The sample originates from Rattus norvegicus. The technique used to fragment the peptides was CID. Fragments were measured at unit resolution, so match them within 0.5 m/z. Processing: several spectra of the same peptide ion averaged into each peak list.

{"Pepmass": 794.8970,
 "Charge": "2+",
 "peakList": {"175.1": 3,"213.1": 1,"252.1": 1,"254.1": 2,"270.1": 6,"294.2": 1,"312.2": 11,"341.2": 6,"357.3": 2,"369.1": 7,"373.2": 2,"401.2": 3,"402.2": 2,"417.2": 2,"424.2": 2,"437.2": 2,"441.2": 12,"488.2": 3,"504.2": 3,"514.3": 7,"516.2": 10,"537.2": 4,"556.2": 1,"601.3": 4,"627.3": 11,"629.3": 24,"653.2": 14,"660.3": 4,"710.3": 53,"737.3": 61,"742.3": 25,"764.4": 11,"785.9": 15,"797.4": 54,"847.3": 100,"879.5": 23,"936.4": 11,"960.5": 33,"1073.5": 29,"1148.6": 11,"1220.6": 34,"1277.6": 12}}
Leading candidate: DPGVFLIHGPDEHR
P(correct): 99%
Formula: C71H105N21O21
Monoisotopic mass: 1587.7794 Da
Bond coverage: 13 of 13
What each peak is: y1 = 175.1; y2 = 312.2; y3 = 441.2; y4 = 556.2; y5 = 653.2; y6 = 710.3; y7 = 847.3; y8 = 960.5; y9 = 1073.5; y9++ = 537.2; y10 = 1220.6; y11++ = 660.3; y13++ = 737.3; b2 = 213.1; b3 = 270.1; b4 = 369.1; b5 = 516.2; b6 = 629.3; b7 = 742.3; b8 = 879.5; b9 = 936.4; b11 = 1148.6; b12 = 1277.6; y2-H2O = 294.2; b3-H2O = 252.1; a4 = 341.2; a5 = 488.2; a6 = 601.3; parent-H2O++ = 785.9